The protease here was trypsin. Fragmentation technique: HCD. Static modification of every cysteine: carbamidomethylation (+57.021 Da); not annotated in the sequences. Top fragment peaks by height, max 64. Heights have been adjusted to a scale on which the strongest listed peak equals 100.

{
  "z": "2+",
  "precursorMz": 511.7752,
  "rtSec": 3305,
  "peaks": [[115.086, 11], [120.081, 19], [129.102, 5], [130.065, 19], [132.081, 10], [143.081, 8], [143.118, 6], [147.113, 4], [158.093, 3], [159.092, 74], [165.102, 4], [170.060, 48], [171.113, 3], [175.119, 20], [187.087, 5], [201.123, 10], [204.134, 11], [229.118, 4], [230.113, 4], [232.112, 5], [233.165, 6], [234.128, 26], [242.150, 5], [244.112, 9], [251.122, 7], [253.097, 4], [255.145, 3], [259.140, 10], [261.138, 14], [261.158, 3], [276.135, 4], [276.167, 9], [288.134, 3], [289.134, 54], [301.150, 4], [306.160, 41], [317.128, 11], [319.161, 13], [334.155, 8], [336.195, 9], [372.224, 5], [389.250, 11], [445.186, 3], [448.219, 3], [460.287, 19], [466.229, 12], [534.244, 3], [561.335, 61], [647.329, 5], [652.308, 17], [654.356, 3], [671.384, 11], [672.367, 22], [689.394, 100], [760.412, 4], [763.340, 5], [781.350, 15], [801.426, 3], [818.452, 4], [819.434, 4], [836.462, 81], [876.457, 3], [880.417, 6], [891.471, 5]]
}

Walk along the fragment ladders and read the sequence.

Precursor m/z 511.7752 at 2+ works out to 1021.536 Da neutral mass.

y ions read from the C-terminal end; the starting point is water plus a proton (19.018):
y1 175.119: +156.101 = R
y2 276.167: +101.048 = T
y3 389.250: +113.083 = L/I
y4 460.287: +71.037 = A
y5 561.335: +101.048 = T
y6 689.394: +128.059 = Q
y7 836.462: +147.068 = F
Intact peptide (MH+) less the final y ion: 186.08 = W

The match is WFQTALTR (calculated mass 1021.535 Da). The masses do not tell L from I, so that choice is not read from the ladders.

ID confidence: 99%
Peak annotations: F immonium (120.081), y1-NH3 (158.093), W immonium (159.092), y1 (175.119), internal QT (230.113), y2-NH3 (259.140), internal FQ (276.135), y2 (276.167), internal QTA (301.150), a2 (306.160), b2 (334.155), y6-H2O++ (336.195), y3-NH3 (372.224), y3 (389.250), b3-NH3 (445.186), internal FQTA (448.219), y4 (460.287), y5 (561.335), y6-H2O (671.384), y6-NH3 (672.367), y6 (689.394), y7-H2O (818.452), y7-NH3 (819.434), y7 (836.462)